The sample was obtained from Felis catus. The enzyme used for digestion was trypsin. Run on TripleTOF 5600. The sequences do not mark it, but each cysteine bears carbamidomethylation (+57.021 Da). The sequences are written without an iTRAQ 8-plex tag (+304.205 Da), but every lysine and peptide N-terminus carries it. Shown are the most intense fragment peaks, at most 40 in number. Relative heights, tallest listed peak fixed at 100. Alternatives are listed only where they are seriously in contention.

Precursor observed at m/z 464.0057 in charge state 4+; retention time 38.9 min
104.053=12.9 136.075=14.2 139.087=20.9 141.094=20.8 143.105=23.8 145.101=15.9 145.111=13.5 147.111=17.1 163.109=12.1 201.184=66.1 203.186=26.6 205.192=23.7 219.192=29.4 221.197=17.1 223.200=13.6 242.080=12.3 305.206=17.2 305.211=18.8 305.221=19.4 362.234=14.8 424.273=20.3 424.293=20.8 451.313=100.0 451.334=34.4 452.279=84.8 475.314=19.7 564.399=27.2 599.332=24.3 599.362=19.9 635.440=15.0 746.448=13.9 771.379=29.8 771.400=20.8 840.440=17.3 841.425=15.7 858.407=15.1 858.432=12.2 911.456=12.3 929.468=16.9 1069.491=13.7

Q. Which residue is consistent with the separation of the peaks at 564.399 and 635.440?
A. They sit 71.041 apart, and that matches alanine (A) (residue mass 71.037).

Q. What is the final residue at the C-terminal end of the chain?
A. Lysine (K).

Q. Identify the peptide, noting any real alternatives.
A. FFGDSAASMAIK - 99%

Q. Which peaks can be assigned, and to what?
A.
451.313	y1
452.279	b1
564.399	y2
599.332	y9 2+
771.400	b4
424.293	a1
305.211	cleaved tag
929.468	b6
635.440	y3
104.053	imm. M
911.456	b6-H2O
858.432	b5

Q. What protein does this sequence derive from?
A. Hypoxia up-regulated protein 1 (HYOU1, A0ABI7ZPE1), residues 80 to 91.